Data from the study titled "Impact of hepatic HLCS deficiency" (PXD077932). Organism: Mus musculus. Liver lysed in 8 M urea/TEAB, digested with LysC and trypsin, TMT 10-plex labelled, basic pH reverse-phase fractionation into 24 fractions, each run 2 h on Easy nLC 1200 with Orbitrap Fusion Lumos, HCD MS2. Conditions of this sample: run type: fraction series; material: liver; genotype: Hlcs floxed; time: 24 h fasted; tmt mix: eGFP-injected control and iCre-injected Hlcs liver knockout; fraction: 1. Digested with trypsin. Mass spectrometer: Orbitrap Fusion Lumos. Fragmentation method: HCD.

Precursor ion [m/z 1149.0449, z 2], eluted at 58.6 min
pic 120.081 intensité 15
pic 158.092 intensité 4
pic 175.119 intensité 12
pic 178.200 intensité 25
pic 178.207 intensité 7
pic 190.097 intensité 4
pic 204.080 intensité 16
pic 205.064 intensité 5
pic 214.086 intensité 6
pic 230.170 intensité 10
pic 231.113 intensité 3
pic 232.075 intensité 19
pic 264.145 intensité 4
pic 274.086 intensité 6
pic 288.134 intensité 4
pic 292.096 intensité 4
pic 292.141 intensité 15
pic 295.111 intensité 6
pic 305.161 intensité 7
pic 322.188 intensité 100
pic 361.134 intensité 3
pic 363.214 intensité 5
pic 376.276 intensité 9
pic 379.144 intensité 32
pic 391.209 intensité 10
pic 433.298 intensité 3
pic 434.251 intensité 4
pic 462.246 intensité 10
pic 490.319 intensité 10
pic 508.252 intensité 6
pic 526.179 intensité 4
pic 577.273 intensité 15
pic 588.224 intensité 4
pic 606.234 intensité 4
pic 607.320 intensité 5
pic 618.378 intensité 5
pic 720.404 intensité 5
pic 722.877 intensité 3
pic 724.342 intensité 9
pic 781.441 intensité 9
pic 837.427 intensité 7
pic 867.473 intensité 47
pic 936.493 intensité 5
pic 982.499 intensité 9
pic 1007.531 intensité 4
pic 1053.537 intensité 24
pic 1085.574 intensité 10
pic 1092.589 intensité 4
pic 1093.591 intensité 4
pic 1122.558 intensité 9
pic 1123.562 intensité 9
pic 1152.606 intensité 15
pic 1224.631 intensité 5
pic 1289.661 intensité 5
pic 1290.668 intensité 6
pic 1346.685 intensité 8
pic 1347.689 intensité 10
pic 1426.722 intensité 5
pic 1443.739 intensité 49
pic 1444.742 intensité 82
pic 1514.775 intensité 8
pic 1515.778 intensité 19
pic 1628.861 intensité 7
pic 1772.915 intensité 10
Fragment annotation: 175.119 -> y1 +R, 322.188 -> y2 +F, 508.252 -> y4 +AD, 607.320 -> y5 +V, 720.404 -> y6 +L, 867.473 -> y7 +F, 982.499 -> y8 +D, 1053.537 -> y9 +A, 1152.606 -> y10 +V, 1289.661 -> y11 +H, 1346.685 -> y12 +G, 1443.739 -> y13 +P, 1514.775 -> y14 +A, 232.075 -> b2 +C(cam)A, 379.144 -> b3 +F, 526.179 -> b4 +M(ox), 158.092 -> y1-NH3, 305.161 -> y2-NH3, 1426.722 -> y13-NH3, 361.134 -> b3-H2O, 606.234 -> b6-CH4SO, 204.080 -> a2, 205.064 -> int. M(ox)G, 274.086 -> int. M(ox)GS-H2O, 292.096 -> int. M(ox)GS, 292.141 -> int. PGH, 295.111 -> int. FM(ox), 391.209 -> int. PGHV, 462.246 -> int. PGHVA, 577.273 -> int. PGHVAD, 120.081 -> immonium F, 1290.668 -> y11 M+1, 1347.689 -> y12 M+1, 1444.742 -> y13 M+1
Likeliest peptide: C(cam)AFM(ox)GSLAPGHVADFLVADFR
ID confidence: very strong, 99%
Elemental formula: C103H153N27O29S2; Mass error: -0.7 ppm; Explained intensity: 72%; Bonds covered: 16 of 20; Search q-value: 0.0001; Source protein: Ketohexokinase (Khk, P97328); Residues: 57-77; Organism: Mus musculus; Neutral mass: 2296.075 Da; Order taken from the database: C1-A2, G5-L7, A18-D19